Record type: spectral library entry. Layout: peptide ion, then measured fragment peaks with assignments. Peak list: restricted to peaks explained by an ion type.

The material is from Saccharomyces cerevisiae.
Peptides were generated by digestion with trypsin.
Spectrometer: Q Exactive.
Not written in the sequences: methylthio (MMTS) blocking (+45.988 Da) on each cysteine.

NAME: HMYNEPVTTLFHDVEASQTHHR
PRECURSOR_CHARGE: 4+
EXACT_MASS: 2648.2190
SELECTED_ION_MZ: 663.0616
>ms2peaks
675.2530,999 [b(5)]
269.1050,394 [b(2)]
658.8043,290 [y(11)++]
187.1435,285 [int(TL-CO)]
889.9288,248 [y(15)++]
1179.5453,232 [y(10)]
836.4088,218 [y(7)]
550.2825,208 [y(4)]
449.2361,198 [y(3)]
312.1778,189 [y(2)]
546.2101,184 [b(4)]
1064.5179,184 [y(9)]
965.4479,170 [y(8)]
215.1387,168 [int(TL)]
987.9948,157 [y(17)++]
765.3699,146 [y(6)]
201.1227,146 [int(VT)]
678.3414,142 [y(5)]
386.6555,140 [b(6)++]
298.1753,135 [int(PVT)]
732.3385,133 [y(12)++]
278.1125,131 [int(YN)]
1316.6102,131 [y(11)]
881.4203,129 [y(15)-NH3++]
871.3763,121 [b(7)]
197.1278,117 [int(PV)]
285.1336,115 [int(FH)]
432.1700,113 [b(3)]
939.4622,110 [y(16)++]
253.0929,104 [int(HD)]
789.3927,94 [y(13)++ isotope]
280.1641,70 [int(PVT-H2O)]
229.1177,68 [int(VE)]
241.1114,66 [a(2)]
590.2773,65 [y(10)++]
979.4709,59 [y(17)-NH3++]
788.8856,56 [y(13)++]
839.3982,54 [y(14)++]
414.1585,52 [b(3)-H2O]
843.3837,51 [a(7)]
1463.6768,50 [y(12)]
954.4185,49 [b(8)-H2O]
1333.6155,49 [b(11)]
Confidence: 99%

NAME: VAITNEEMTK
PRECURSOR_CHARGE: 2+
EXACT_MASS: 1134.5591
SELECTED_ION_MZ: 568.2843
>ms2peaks
86.0965,999 [imm L/I]
852.3712,481 [y(7)]
171.1118,308 [b(2)]
143.1171,262 [a(2)]
965.4578,212 [y(8)]
129.1017,142 [y(1)-H2O]
1036.4871,123 [y(9)]
84.0809,109 [imm K-NH3]
379.1991,107 [y(3)]
147.1121,90 [y(1)]
84.0448,70 [imm E-H2O]
508.2413,67 [y(4)]
248.1585,58 [y(2)]
130.0859,51 [y(1)-NH3]
637.2853,48 [y(5)]
373.1352,47 [int(NEE)]
102.0551,38 [imm E]
345.1382,33 [int(TNE)]
834.3608,33 [y(7)-H2O]
474.1808,20 [int(TNEE)]
Confidence: 99%

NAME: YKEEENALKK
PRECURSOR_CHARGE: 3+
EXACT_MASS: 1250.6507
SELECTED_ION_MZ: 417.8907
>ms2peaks
129.1020,999 [y(1)-H2O]
136.0753,614 [imm Y]
147.1123,215 [y(1)]
102.0551,191 [imm E]
130.0858,128 [y(1)-NH3]
459.3272,125 [y(4)]
388.2906,108 [y(3)]
275.2066,103 [y(2)]
471.7466,75 [y(8)-H2O++]
87.0556,66 [imm N]
573.3713,60 [y(5)]
536.2863,51 [y(9)-NH3++]
292.1645,42 [b(2)]
544.7980,42 [y(9)++]
257.1959,31 [y(2)-H2O]
275.1392,27 [b(2)-NH3]
Confidence: 99%

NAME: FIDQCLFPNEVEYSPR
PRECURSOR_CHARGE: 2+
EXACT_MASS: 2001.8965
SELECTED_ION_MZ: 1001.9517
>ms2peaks
1090.5127,999 [y(9)]
1237.5808,463 [y(10)]
233.1643,186 [a(2)]
1350.6641,142 [y(11)]
1499.6722,134 [y(12)]
261.1591,120 [b(2)]
393.0897,117 [int(DQC)]
653.2354,96 [b(5)]
522.2647,92 [y(4)]
244.0913,78 [int(DQ)]
651.3055,75 [y(5)]
1742.7343,66 [y(14)]
359.2018,64 [y(3)]
376.1848,64 [b(3)]
1073.4911,48 [y(9)-NH3]
506.1703,44 [int(IDQC)]
391.1430,43 [int(QCL)]
504.2463,30 [b(4)]
993.4624,29 [y(8)]
272.1704,29 [y(2)]
410.1566,28 [int(CLF)]
263.0865,24 [int(CL)]
636.2175,23 [b(5)-NH3]
1220.5474,20 [y(10)-NH3]
341.1445,20 [int(PNE)]
750.3764,20 [y(6)]
440.2122,19 [int(PNEV)]
625.2469,17 [a(5)]
749.3023,15 [b(6)-NH3]
538.2103,15 [int(QCLF)]
175.1186,14 [y(1)]
229.1174,14 [int(ID)]
245.1269,13 [int(FP)]
Confidence: 99%